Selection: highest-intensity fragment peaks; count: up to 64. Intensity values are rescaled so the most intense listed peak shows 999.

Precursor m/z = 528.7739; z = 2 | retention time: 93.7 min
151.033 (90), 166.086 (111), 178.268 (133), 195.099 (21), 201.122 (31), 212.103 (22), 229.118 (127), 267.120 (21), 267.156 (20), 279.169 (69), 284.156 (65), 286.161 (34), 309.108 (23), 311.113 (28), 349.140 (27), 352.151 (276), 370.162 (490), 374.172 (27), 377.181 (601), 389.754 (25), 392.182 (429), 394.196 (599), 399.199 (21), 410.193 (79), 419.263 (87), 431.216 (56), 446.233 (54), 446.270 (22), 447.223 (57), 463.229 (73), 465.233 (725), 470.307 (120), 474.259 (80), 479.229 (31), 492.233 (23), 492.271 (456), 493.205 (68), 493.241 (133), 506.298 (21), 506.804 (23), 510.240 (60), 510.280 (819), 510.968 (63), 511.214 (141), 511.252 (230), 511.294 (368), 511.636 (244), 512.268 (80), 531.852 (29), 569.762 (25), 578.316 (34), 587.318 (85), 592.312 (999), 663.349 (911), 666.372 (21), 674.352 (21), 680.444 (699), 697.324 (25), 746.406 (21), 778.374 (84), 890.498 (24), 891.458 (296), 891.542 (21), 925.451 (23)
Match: FYPAIADLF
How sure: 99%
Chemical formula: C54H73N9O13
Theoretical neutral mass: 1055.5328 Da
Mass error: +0.4 ppm
Share of listed intensity explained: 37%
Bond coverage: 6 of 8
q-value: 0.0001
Protein match: Endoplasmic reticulum protein SC65 (P3H4, Q92791)
Measured neutral mass: 1055.533 Da
Marked peaks: 592.312: b5, 663.349: b6, 465.233: y4, 394.196: y3, 891.458: b8, 166.086: y1, 778.374: b7, 279.169: y2, 447.223: y4-H2O, 578.316: y5, 479.229: b4, 746.406: y7

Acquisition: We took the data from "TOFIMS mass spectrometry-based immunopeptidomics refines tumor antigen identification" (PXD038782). The origin of the sample is Homo sapiens. Recorded for this sample: extract: HLA ligand immunoaffinity purification; method: Orbitrap Fusion Lumos DDA. The peptides were not produced by a protease digestion step. Ions fragmented via CID.